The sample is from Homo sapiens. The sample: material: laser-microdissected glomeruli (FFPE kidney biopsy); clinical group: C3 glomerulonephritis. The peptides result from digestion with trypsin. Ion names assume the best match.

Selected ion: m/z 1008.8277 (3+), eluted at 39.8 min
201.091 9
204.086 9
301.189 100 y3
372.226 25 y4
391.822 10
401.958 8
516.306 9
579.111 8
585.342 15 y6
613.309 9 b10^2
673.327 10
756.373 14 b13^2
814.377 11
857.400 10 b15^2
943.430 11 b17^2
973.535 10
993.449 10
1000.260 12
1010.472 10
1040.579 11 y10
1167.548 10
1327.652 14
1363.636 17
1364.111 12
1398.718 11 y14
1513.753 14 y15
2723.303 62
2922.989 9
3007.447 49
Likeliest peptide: KNHKEEMSQLTGQN(+0.98)SGDVNVEINVAPGK
Confidence: probable
PTMs: deamidation on N14
Formula: C125H206N38O47S
Precursor mass error: -0.2 ppm
Backbone bonds with an ion: 9 of 27
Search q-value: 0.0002
Protein's organism: Homo sapiens
Precursor neutral mass: 3023.461 Da